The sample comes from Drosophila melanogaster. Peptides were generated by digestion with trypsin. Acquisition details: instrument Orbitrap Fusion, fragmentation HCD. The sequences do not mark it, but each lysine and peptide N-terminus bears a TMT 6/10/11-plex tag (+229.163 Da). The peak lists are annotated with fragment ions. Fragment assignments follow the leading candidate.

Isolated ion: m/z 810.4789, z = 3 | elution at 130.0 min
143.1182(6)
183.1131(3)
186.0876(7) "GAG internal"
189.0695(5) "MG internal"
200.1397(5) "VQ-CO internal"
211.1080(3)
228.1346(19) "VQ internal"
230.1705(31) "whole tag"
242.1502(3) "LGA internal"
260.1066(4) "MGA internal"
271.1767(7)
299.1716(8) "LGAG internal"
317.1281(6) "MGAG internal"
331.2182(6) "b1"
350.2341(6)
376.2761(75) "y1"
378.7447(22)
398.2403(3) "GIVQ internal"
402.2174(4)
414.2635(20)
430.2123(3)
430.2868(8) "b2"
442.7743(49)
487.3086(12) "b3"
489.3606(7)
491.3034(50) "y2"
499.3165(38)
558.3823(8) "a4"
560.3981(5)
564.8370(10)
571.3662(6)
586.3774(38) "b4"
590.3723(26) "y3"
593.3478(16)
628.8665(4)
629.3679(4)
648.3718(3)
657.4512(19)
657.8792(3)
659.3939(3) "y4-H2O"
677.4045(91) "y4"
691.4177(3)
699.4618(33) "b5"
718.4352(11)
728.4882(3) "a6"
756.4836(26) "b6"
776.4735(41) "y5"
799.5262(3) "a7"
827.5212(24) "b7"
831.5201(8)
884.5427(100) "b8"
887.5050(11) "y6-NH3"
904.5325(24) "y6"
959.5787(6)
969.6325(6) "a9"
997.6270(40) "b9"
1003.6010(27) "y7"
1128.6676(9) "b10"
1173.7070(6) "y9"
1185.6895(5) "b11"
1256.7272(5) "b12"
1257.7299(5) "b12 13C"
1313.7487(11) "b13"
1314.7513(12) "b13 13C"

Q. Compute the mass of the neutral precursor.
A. Mass (neutral) 2428.415 Da, computed as (m/z − 1.00728) × 3.

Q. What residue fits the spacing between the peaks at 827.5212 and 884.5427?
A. With a residue mass of 57.0215, glycine (G) matches the gap of 57.0215.

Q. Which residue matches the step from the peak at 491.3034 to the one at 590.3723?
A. The spacing of 99.0689 matches valine (V), whose residue mass is 99.0684.

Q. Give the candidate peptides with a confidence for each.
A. {"TVGVLGAGLMGAGIVQVSVDK": "near certain"}

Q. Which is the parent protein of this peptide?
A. Trifunctional enzyme subunit alpha, mitochondrial (Mtpalpha, Q9V397), residues 375 to 395.

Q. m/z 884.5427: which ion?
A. Ion b8 is the peak at m/z 884.5427: the first 8 residues (TVGVLGAG), charge 1+.

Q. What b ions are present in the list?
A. b1, b2, b3, b4, b5, b6, b7, b8, b9, b10, b11, b12 and b13.